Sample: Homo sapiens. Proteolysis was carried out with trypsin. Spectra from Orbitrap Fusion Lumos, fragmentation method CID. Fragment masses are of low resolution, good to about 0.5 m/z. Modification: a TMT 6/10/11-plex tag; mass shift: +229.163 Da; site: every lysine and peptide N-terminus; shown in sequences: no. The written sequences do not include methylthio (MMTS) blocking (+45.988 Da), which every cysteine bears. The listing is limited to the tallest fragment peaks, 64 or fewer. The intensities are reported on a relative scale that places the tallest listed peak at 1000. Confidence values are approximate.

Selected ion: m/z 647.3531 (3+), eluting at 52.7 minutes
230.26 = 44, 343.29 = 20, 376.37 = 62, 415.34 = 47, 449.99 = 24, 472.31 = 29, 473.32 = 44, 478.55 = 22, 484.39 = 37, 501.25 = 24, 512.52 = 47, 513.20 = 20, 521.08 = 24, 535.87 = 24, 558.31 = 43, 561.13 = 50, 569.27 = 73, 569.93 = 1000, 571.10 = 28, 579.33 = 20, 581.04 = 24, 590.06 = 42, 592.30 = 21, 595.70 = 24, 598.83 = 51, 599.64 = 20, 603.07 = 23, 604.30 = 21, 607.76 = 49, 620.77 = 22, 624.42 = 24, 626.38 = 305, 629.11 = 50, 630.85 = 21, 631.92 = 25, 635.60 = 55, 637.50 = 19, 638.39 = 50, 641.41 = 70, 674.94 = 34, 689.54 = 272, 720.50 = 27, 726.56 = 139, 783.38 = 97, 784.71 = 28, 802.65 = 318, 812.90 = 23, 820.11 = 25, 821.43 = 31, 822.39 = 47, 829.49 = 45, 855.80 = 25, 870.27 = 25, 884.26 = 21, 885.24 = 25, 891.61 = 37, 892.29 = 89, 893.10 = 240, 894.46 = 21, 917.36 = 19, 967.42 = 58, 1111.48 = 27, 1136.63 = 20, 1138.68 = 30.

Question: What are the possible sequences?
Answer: SACKEDIPSEK, confident

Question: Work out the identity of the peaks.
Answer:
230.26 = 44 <?>, 343.29 = 20 <?>, 376.37 = 62 <y1>, 415.34 = 47 <?>, 449.99 = 24 <?>, 472.31 = 29 <?>, 473.32 = 44 <?>, 478.55 = 22 <?>, 484.39 = 37 <?>, 501.25 = 24 <?>, 512.52 = 47 <?>, 513.20 = 20 <?>, 521.08 = 24 <?>, 535.87 = 24 <?>, 558.31 = 43 <?>, 561.13 = 50 <?>, 569.27 = 73 <?>, 569.93 = 1000 <b6++>, 571.10 = 28 <?>, 579.33 = 20 <?>, 581.04 = 24 <?>, 590.06 = 42 <?>, 592.30 = 21 <y3>, 595.70 = 24 <?>, 598.83 = 51 <?>, 599.64 = 20 <?>, 603.07 = 23 <?>, 604.30 = 21 <?>, 607.76 = 49 <?>, 620.77 = 22 <?>, 624.42 = 24 <?>, 626.38 = 305 <b7++>, 629.11 = 50 <?>, 630.85 = 21 <?>, 631.92 = 25 <?>, 635.60 = 55 <?>, 637.50 = 19 <?>, 638.39 = 50 <?>, 641.41 = 70 <?>, 674.94 = 34 <b8++>, 689.54 = 272 <y4>, 720.50 = 27 <?>, 726.56 = 139 <?>, 783.38 = 97 <b10++>, 784.71 = 28 <?>, 802.65 = 318 <y5>, 812.90 = 23 <?>, 820.11 = 25 <?>, 821.43 = 31 <?>, 822.39 = 47 <?>, 829.49 = 45 <?>, 855.80 = 25 <?>, 870.27 = 25 <?>, 884.26 = 21 <?>, 885.24 = 25 <?>, 891.61 = 37 <?>, 892.29 = 89 <?>, 893.10 = 240 <?>, 894.46 = 21 <b4>, 917.36 = 19 <?>, 967.42 = 58 <?>, 1111.48 = 27 <?>, 1136.63 = 20 <?>, 1138.68 = 30 <b6>.

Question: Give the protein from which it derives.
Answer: Astrocytic phosphoprotein PEA-15 (PEA15, Q15121), residues 25 to 35.

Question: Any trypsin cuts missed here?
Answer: The count is 1, after K4.